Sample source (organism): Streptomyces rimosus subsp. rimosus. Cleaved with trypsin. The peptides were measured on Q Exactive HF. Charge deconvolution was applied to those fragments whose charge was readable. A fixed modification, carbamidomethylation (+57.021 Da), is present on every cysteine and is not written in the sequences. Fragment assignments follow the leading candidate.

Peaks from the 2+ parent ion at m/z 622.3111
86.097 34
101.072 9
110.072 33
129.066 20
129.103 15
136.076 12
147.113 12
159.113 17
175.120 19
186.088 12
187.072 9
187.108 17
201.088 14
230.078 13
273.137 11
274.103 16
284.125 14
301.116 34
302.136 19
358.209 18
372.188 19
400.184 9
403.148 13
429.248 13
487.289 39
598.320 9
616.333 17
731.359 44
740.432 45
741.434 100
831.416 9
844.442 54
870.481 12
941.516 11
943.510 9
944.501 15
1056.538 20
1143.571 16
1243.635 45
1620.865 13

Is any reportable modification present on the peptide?
No modifications to list.

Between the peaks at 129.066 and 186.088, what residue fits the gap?
Subtraction gives 57.022, which matches the residue mass of glycine (G) (57.021).

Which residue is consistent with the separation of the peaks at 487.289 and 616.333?
The peaks are 129.044 apart, matching glutamate (E) with residue mass 129.043.

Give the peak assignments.
147.11	y1 +K
487.29	y5
616.33	y6 +E
731.36	y7 +D
844.44	y8 +L
943.51	y9 +V
129.07	b2 +AG
186.09	b3 +G
301.12	b4 +D
400.18	b5 +V
129.10	y1-18
598.32	y6-18
101.07	a2
372.19	a5
230.08	internal GGD
86.10	Imm-L/I

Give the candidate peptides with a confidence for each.
AGGDVLDEPATAK
Chance of being right: 99%

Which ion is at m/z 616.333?
The ion y6 gives the peak at m/z 616.333; it corresponds to the last 6 residues (EPATAK), charge 1+.

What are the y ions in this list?
y1, y5, y6, y7, y8 and y9.